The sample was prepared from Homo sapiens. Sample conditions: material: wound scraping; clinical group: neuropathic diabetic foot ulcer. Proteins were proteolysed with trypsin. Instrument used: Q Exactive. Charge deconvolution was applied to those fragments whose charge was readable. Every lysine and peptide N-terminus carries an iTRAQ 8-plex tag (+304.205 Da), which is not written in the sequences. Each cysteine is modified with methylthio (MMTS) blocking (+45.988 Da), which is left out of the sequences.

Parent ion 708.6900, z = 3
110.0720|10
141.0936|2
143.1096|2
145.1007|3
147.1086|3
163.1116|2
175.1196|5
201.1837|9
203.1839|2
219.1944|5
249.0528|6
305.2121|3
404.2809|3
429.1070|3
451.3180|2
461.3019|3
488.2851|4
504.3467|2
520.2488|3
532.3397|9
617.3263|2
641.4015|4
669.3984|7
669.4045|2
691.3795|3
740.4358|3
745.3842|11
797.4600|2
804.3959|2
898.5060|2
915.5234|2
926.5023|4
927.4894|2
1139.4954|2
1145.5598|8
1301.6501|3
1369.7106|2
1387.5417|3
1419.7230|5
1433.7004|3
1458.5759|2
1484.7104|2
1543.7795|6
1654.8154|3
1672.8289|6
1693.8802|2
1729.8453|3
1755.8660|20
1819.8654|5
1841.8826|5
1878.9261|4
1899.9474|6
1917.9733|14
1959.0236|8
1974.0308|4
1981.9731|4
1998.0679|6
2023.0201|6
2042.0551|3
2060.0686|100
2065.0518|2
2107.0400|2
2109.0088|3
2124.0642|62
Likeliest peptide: M[Oxidation]ELERPGGNEITRGGST
Est. probability: 50%
Precursor neutral mass: 2123.048 Da
Peak identities:
- 305.2121: whole tag
- 691.3795: y7+
- 915.5234: b5-CH4SO+
- 1145.5598: y12+
- 1301.6501: y13+
- 1369.7106: b10-CH4SO+
- 1433.7004: b10+
- 1543.7795: y15+
- 1654.8154: y16-H2O+
- 1672.8289: y16+
- 1899.9474: b15-H2O+
- 1917.9733: b15+
- 2124.0642: parent+